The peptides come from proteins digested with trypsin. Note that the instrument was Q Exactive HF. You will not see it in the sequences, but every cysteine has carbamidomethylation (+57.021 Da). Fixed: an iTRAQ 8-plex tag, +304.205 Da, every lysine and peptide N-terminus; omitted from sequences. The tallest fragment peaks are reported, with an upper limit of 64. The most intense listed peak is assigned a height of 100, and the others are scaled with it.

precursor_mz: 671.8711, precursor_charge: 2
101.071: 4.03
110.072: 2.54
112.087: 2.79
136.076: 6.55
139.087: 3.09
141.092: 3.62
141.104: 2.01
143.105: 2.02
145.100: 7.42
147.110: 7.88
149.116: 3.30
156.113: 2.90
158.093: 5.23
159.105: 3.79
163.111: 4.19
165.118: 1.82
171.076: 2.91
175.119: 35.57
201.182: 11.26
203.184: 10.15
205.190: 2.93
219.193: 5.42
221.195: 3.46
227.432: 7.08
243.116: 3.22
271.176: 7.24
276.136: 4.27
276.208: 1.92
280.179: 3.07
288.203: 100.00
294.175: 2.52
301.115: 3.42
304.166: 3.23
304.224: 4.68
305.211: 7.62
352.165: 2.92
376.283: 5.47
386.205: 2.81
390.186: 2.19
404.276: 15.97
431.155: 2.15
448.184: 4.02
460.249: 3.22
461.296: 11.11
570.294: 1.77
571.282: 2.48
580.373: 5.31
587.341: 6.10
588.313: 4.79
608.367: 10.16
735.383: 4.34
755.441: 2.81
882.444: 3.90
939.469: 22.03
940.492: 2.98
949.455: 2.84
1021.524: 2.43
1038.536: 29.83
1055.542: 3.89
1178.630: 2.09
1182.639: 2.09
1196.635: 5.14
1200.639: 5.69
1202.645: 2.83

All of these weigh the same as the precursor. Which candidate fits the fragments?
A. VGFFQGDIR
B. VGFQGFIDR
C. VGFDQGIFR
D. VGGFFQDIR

Option: A; peptide: VGFFQGDIR. Matches (b and y ions) = 12 for A, 8 for B, 7 for C and 7 for D.

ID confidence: very strong
Annotation: 101.071 -> immonium Q; 112.087 -> immonium R-NH3; 158.093 -> y1-NH3; 175.119 -> y1; 271.176 -> y2-NH3; 276.136 -> int FQ; 288.203 -> y2; 301.115 -> int QGD; 305.211 -> cleaved tag; 352.165 -> int GFF; 376.283 -> a1; 386.205 -> y3-NH3; 404.276 -> b1; 448.184 -> int FQGD; 460.249 -> y4; 461.296 -> b2; 570.294 -> y5-H2O; 571.282 -> y5-NH3; 580.373 -> a3; 588.313 -> y5; 608.367 -> b3; 735.383 -> y6; 755.441 -> b4; 882.444 -> y7; 939.469 -> y8; 1038.536 -> b7-NH3; 1055.542 -> b7